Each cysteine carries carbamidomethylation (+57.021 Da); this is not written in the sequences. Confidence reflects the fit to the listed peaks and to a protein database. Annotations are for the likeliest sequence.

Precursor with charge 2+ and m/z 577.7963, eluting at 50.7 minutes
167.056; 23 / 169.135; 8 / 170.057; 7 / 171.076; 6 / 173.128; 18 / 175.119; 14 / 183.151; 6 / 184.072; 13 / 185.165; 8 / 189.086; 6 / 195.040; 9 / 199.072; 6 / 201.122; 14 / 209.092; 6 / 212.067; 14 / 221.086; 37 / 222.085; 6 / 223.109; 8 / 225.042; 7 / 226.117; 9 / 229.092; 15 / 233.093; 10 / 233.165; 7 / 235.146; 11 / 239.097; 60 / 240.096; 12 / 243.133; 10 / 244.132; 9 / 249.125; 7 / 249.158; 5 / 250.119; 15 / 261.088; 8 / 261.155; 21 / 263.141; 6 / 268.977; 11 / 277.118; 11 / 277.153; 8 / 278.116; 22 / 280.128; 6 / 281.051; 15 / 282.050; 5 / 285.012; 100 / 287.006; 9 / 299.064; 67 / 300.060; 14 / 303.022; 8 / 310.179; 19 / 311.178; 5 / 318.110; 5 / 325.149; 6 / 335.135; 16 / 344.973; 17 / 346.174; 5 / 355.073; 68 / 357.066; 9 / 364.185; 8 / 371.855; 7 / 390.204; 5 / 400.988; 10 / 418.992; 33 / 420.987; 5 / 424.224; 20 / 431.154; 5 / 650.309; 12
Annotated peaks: {"212.067": "b2-NH3", "229.092": "b2", "244.132": "y2-NH3", "261.155": "y2", "325.149": "b3-NH3", "424.224": "y3"}
First choice: NNLEFIYNK [fairly high]
Mods: none
Formula: C53H79N13O16
Share of listed intensity explained: 9%
Bonds covered: 3 of 8
Organism: Homo sapiens
Stretches of unproven order: L3-I6, N8-K9

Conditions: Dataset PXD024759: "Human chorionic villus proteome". Biological source: Homo sapiens. Experimental condition: material: chorionic villus. The proteins had been digested by trypsin. These spectra were measured on Q Exactive.